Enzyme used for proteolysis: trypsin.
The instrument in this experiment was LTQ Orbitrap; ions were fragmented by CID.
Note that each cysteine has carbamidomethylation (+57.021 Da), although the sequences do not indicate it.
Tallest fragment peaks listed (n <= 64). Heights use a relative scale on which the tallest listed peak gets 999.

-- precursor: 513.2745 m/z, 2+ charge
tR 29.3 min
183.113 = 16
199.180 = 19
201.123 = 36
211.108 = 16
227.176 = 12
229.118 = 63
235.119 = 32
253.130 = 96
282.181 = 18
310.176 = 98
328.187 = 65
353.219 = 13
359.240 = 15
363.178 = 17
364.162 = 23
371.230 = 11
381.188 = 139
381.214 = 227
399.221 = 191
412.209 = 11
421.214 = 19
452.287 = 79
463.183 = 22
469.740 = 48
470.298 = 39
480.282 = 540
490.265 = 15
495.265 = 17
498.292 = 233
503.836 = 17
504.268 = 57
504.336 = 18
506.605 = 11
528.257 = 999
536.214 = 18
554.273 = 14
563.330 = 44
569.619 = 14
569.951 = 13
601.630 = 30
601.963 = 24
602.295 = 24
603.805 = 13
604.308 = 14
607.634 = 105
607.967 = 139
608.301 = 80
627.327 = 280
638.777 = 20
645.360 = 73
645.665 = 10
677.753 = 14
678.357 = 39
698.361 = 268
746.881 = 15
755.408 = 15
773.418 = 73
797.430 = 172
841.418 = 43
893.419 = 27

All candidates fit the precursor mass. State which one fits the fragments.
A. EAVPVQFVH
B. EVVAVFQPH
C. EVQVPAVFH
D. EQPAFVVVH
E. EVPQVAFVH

B fits best.

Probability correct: 99%
Explained peaks: y4 (528.257), b5-H2O (480.282), y5 (627.327), y6 (698.361), b5 (498.292), b4-H2O (381.214), b4 (399.221), y7 (797.430), y3 (381.188), b3-H2O (310.176), y2 (253.130), b6 (645.360), b7 (773.418), b3 (328.187), b2 (229.118), precursor-H2O++ (504.268), a5 (470.298), a2 (201.123), y2-H2O (235.119), y3-NH3 (364.162), y3-H2O (363.178), b2-H2O (211.108), b7-H2O (755.408), a4 (371.230)